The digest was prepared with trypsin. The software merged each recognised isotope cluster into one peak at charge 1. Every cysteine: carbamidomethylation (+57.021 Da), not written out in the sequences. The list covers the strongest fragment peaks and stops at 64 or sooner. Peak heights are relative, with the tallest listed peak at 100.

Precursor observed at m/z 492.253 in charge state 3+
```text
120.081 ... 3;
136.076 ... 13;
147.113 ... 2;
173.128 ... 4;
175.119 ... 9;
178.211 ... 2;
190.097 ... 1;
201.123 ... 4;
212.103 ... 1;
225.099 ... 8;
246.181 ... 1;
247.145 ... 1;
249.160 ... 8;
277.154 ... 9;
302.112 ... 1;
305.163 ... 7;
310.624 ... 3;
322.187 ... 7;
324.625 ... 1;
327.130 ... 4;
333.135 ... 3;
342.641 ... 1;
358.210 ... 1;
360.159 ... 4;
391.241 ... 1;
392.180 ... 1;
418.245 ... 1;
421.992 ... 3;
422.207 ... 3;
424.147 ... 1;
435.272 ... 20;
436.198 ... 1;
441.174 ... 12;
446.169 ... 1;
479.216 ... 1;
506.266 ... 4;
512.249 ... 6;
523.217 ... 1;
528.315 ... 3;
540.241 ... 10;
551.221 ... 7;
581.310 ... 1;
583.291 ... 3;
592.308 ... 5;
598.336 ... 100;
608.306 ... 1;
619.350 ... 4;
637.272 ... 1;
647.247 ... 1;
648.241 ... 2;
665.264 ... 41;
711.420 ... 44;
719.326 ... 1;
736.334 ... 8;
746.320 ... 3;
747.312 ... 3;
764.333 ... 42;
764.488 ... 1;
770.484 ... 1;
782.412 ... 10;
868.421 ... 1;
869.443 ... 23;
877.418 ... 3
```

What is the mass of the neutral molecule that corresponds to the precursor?
1473.737 Da, the result of (m/z minus 1.00728) times 3.

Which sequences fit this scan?
SHPNDNVIYLFR
P(correct): 0.99
Lower-ranked matches: none found

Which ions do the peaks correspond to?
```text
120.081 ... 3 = imm(F);
136.076 ... 13 = imm(Y);
147.113 ... 2 = n/a;
173.128 ... 4 = n/a;
175.119 ... 9 = y1;
178.211 ... 2 = n/a;
190.097 ... 1 = n/a;
201.123 ... 4 = n/a;
212.103 ... 1 = int. PN;
225.099 ... 8 = b2;
246.181 ... 1 = n/a;
247.145 ... 1 = n/a;
249.160 ... 8 = int. IY-CO;
277.154 ... 9 = int. IY;
302.112 ... 1 = n/a;
305.163 ... 7 = y2-NH3;
310.624 ... 3 = n/a;
322.187 ... 7 = y2;
324.625 ... 1 = b6-NH3²⁺;
327.130 ... 4 = int. PND;
333.135 ... 3 = b6²⁺;
342.641 ... 1 = n/a;
358.210 ... 1 = n/a;
360.159 ... 4 = n/a;
391.241 ... 1 = n/a;
392.180 ... 1 = n/a;
418.245 ... 1 = y3-NH3;
421.992 ... 3 = n/a;
422.207 ... 3 = n/a;
424.147 ... 1 = n/a;
435.272 ... 20 = y3;
436.198 ... 1 = b4;
441.174 ... 12 = int. PNDN;
446.169 ... 1 = n/a;
479.216 ... 1 = n/a;
506.266 ... 4 = n/a;
512.249 ... 6 = n/a;
523.217 ... 1 = n/a;
528.315 ... 3 = n/a;
540.241 ... 10 = int. PNDNV;
551.221 ... 7 = b5;
581.310 ... 1 = y4-NH3;
583.291 ... 3 = n/a;
592.308 ... 5 = n/a;
598.336 ... 100 = y4;
608.306 ... 1 = n/a;
619.350 ... 4 = n/a;
637.272 ... 1 = a6;
647.247 ... 1 = n/a;
648.241 ... 2 = b6-NH3;
665.264 ... 41 = b6;
711.420 ... 44 = y5;
719.326 ... 1 = n/a;
736.334 ... 8 = a7;
746.320 ... 3 = b7-H2O;
747.312 ... 3 = b7-NH3;
764.333 ... 42 = b7;
764.488 ... 1 = n/a;
770.484 ... 1 = n/a;
782.412 ... 10 = n/a;
868.421 ... 1 = n/a;
869.443 ... 23 = n/a;
877.418 ... 3 = b8
```